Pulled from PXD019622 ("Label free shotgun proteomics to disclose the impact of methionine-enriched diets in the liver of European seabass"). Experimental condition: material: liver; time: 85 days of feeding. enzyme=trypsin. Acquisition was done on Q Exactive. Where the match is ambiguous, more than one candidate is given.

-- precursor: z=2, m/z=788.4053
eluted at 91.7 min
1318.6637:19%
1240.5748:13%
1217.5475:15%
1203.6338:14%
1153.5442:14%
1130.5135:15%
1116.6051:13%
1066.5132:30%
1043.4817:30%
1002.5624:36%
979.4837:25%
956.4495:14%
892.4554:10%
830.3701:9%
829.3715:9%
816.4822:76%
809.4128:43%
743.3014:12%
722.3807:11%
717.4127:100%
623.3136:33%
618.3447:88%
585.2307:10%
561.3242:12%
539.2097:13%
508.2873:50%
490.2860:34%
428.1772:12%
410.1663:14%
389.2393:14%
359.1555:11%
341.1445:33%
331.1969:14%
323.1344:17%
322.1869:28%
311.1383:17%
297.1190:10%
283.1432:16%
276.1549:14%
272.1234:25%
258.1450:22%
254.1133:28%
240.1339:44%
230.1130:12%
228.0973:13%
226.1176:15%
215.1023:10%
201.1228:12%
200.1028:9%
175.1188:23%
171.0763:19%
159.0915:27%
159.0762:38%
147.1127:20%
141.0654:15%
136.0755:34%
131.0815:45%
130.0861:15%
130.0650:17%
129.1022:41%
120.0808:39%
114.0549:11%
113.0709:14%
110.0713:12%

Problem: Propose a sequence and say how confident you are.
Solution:
1. GTVDSNWVVGATLEK, probability 0.99

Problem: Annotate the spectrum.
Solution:
129.1022: y1-H2O+
130.0861: y1-NH3+
131.0815: a2+
141.0654: b2-H2O+
147.1127: y1+
159.0762: b2+
159.0915: imm. W
201.1228: internal TV
215.1023: internal VD
230.1130: internal GAT
240.1339: b3-H2O+
258.1450: b3+
276.1549: y2+
389.2393: y3+
490.2860: y4+
561.3242: y5+
618.3447: y6+
717.4127: y7+
743.3014: b7-NH3+
816.4822: y8+
1002.5624: y9+
1116.6051: y10+
1203.6338: y11+
1318.6637: y12+

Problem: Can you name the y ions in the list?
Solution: y1, y2, y3, y4, y5, y6, y7, y8, y9, y10, y11 and y12.